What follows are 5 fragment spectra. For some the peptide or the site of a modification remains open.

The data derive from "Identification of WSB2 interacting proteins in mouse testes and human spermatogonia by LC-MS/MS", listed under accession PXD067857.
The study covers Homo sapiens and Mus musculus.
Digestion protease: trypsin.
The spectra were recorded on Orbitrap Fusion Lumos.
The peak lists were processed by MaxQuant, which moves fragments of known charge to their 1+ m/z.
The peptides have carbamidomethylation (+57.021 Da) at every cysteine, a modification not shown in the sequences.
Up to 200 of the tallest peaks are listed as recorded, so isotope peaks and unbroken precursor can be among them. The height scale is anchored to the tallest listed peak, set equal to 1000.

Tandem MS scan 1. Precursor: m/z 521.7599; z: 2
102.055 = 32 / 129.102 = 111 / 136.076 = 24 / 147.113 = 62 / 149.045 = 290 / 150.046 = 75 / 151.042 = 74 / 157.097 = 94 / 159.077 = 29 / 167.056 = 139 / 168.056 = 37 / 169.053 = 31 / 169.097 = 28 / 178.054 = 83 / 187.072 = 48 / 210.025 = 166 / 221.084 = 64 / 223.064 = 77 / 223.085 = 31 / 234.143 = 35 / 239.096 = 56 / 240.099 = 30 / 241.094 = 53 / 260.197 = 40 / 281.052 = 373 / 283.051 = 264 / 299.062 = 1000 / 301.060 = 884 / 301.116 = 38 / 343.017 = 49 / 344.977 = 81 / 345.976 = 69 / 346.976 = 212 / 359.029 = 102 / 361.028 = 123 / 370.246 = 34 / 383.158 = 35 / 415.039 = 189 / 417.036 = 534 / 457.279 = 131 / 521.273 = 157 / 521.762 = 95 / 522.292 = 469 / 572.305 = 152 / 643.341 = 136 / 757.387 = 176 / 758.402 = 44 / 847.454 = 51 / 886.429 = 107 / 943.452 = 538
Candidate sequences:
* VGENADS[Dehydrated]QIK: 0.80
Annotation: 147.113: y1 | 260.197: y2 | 457.279: y4 | 572.305: y5 | 643.341: y6 | 757.387: y7 | 886.429: y8 | 943.452: y9 | 157.097: b2 | 370.246: y3-H2O | 383.158: b4-NH3 | 129.102: a2 | 521.762: precursor^2+ | 301.116: int. GEN | 102.055: immonium E

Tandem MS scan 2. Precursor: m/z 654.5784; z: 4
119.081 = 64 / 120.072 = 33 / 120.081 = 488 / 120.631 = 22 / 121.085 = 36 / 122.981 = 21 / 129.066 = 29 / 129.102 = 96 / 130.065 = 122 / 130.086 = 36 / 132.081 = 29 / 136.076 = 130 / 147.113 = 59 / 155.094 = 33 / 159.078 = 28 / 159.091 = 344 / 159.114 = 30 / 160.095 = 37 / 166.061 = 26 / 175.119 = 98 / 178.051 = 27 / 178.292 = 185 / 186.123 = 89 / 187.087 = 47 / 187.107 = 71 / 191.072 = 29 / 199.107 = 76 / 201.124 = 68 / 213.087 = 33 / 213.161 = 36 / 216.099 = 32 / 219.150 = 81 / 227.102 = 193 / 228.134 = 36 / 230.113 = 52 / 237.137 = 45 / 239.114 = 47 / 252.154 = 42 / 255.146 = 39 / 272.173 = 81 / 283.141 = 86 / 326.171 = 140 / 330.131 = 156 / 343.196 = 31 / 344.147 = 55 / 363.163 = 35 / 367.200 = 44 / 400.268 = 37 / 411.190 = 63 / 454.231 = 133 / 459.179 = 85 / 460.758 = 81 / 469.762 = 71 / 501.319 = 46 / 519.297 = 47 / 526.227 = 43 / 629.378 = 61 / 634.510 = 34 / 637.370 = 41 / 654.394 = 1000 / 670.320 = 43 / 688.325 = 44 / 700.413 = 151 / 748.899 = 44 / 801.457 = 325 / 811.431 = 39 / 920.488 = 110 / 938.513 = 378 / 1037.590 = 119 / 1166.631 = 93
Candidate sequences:
* PEVQFSWFVDDVEVHTAQTKPR: 0.99
Share of listed intensity explained: 53%
Backbone bonds with an ion: 14 of 21
Annotation: 175.119: y1 | 272.173: y2 | 400.268: y3 | 501.319: y4 | 629.378: y5 | 700.413: y6 | 801.457: y7 | 938.513: y8 | 469.762: y8^2+ | 1037.590: y9 | 519.297: y9^2+ | 1166.631: y10 | 227.102: b2 | 326.171: b3 | 454.231: b4 | 688.325: b6 | 255.146: y2-NH3 | 460.758: y8-H2O^2+ | 670.320: b6-H2O | 199.107: a2 | 228.134: int. VQ | 230.113: int. QT | 237.137: int. VH | 239.114: int. HT | 330.131: int. VDD | 344.147: int. DVE | 120.081: immonium F | 159.091: immonium W | 121.085: immonium F M+1 | 160.095: immonium W M+1

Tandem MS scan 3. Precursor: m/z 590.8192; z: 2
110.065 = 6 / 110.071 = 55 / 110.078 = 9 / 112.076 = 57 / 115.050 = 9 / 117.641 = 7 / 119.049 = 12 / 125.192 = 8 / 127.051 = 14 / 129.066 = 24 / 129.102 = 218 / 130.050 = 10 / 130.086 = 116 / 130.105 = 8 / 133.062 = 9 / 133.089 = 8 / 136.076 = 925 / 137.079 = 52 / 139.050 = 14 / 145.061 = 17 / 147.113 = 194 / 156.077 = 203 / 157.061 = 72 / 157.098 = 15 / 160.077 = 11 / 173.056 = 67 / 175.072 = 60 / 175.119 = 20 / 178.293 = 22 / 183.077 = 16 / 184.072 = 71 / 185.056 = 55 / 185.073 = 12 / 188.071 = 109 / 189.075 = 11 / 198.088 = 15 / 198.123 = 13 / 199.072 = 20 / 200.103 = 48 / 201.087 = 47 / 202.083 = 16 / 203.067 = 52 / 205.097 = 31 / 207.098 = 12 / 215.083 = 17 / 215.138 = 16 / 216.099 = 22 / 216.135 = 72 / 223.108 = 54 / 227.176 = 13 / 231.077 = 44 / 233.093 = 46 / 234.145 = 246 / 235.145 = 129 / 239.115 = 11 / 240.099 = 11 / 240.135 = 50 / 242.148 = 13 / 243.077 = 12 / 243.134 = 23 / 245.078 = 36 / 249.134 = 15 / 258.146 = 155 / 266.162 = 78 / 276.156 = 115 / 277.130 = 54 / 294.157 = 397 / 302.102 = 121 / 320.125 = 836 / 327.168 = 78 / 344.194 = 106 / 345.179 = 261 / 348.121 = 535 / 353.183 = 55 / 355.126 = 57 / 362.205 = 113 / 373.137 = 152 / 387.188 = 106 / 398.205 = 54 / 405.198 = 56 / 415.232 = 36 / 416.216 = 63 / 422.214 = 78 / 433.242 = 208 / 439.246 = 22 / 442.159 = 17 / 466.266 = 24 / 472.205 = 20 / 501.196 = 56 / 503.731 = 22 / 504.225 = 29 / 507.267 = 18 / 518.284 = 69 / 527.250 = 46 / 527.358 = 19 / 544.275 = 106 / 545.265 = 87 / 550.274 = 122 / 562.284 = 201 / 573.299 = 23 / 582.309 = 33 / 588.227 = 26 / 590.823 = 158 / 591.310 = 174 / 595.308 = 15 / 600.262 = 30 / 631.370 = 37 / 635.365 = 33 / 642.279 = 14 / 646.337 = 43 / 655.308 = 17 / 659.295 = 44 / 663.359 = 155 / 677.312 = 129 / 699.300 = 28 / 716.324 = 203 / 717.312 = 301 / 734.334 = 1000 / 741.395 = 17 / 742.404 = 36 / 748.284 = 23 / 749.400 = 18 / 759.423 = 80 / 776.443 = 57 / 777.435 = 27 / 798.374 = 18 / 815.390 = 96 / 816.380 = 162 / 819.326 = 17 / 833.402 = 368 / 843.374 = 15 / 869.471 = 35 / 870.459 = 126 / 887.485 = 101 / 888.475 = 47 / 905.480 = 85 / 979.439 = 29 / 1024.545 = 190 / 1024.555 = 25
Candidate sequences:
* K[Formyl]HQQLLEEK: 0.90
Share of listed intensity explained: 25%
Backbone bonds with an ion: 8 of 8
Annotation: 147.113: y1 | 276.156: y2 | 405.198: y3 | 518.284: y4 | 631.370: y5 | 759.423: y6 | 887.485: y7 | 1024.545: y8 | 294.157: b2 | 422.214: b3 | 550.274: b4 | 663.359: b5 | 776.443: b6 | 905.480: b7 | 130.086: y1-NH3 | 258.146: y2-H2O | 387.188: y3-H2O | 742.404: y6-NH3 | 869.471: y7-H2O | 870.459: y7-NH3 | 277.130: b2-NH3 | 646.337: b5-NH3 | 129.102: a1 | 266.162: a2 | 635.365: a5 | 582.309: precursor-NH3^2+ | 590.823: precursor^2+ | 507.267: int. HQQL | 110.071: immonium H | 130.105: a1 M+1

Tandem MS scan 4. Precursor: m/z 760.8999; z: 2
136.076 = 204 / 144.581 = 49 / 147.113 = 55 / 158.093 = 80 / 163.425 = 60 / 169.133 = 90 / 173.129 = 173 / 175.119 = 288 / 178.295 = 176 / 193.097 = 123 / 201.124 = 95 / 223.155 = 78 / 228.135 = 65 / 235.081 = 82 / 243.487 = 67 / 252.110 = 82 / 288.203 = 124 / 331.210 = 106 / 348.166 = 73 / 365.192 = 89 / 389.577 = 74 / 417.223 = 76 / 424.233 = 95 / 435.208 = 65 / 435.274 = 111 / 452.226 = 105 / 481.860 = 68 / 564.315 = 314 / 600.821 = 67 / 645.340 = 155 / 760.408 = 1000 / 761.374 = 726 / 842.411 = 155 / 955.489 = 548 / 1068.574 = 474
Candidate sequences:
* SLNHLLYDEFIR with an M+1 precursor: 0.99
Share of listed intensity explained: 48%
Backbone bonds with an ion: 8 of 11
Protein's organism: Mus musculus
Annotation: 175.119: y1 | 288.203: y2 | 435.274: y3 | 564.315: y4 | 842.411: y6 | 955.489: y7 | 1068.574: y8 | 201.124: b2 | 452.226: b4 | 158.093: y1-NH3 | 173.129: a2 | 424.233: a4 | 228.135: int. LN | 252.110: int. NH | 365.192: int. LNH | 136.076: immonium Y

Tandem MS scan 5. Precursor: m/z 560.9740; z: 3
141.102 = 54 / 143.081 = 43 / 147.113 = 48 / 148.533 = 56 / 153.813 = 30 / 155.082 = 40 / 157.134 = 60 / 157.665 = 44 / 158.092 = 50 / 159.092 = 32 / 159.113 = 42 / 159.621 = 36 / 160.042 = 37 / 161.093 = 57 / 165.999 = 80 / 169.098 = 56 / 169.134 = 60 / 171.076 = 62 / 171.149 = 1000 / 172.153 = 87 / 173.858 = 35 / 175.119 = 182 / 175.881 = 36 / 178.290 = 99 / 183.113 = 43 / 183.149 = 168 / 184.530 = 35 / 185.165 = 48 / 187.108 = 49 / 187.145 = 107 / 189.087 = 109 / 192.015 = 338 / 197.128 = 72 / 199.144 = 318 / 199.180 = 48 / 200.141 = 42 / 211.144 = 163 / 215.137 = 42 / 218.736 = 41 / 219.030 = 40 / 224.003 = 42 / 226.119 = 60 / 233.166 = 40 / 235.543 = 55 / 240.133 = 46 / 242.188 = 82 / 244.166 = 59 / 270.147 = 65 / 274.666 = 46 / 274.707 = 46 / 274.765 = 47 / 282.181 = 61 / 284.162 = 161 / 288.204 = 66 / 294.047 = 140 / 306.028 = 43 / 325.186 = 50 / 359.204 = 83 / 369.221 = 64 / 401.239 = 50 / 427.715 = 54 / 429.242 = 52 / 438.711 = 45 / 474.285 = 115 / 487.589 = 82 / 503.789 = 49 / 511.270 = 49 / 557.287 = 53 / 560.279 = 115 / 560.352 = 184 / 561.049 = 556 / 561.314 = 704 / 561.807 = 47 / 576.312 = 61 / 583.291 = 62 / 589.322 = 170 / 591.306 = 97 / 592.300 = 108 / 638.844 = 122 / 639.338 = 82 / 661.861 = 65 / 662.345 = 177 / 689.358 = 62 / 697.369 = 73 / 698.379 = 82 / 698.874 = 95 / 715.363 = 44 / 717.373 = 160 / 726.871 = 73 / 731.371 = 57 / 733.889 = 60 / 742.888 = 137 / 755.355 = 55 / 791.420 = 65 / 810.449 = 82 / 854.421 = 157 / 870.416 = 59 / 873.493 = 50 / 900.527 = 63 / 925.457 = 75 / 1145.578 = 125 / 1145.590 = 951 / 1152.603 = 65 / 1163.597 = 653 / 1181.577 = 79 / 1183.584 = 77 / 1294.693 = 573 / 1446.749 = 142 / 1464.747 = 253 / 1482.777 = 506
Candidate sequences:
* VVSTLP[Oxidation]ITHQDWLR: 0.70
Annotation: 175.119: y1 | 288.204: y2 | 474.285: y3 | 589.322: y4 | 717.373: y5 | 854.421: y6 | 427.715: y6^2+ | 591.306: y9^2+ | 1294.693: y10 | 698.379: y11^2+ | 1482.777: y12 | 791.420: y13^2+ | 199.144: b2 | 697.369: b12^2+ | 158.092: y1-NH3 | 1163.597: y9-H2O | 638.844: y10-H2O^2+ | 639.338: y10-NH3^2+ | 689.358: y11-H2O^2+ | 1464.747: y12-H2O | 369.221: b4-H2O | 171.149: a2 | 159.113: int. VS-CO | 161.093: int. ST-CO | 169.098: int. VS-H2O | 171.076: int. ST-H2O | 187.108: int. VS | 187.145: int. TL-CO | 189.087: int. ST | 197.128: int. TL-H2O | 215.137: int. TL | 401.239: int. VSTL | 159.092: immonium W | 172.153: a2 M+1 | 698.874: y11^2+ M+1